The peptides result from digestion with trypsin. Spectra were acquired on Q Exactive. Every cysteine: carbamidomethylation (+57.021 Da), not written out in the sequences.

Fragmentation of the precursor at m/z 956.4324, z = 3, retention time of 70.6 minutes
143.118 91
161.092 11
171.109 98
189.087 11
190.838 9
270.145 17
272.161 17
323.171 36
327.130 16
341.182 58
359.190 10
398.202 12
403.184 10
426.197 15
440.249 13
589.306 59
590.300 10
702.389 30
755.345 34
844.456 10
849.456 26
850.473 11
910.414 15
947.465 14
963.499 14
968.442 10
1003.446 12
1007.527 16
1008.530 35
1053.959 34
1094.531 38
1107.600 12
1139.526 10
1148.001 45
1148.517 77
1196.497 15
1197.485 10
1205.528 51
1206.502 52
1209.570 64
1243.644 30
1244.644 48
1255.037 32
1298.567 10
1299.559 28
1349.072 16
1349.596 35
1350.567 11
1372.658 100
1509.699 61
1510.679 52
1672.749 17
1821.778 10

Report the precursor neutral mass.
Result 2866.275 Da; calc: (m/z − 1.00728) × 3.

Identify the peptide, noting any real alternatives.
AVTSVDGMTADFYHYDMNFLGNAATR
Assignment confidence: 99%

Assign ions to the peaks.
589.306,y6
702.389,y7
849.456,y8
963.499,y9
1094.531,y10
1209.570,y11
1509.699,y13
755.345,y13 2+
1672.749,y14
910.414,y15 2+
1003.446,y17 2+
1053.959,y18 2+
1148.001,y20 2+
1205.528,y21 2+
1255.037,y22 2+
1298.567,y23 2+
1349.072,y24 2+
171.109,b2
272.161,b3
359.190,b4
1196.497,y21-H2O 2+
341.182,b4-H2O
440.249,b5-H2O
143.118,a2
161.092,int. TS-CO
189.087,int. TS
403.184,int. TSVD

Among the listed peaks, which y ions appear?
y6, y7, y8, y9, y10, y11, y13, y14, y15, y17, y18, y20, y21, y22, y23 and y24.

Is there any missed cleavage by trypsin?
Count: 0.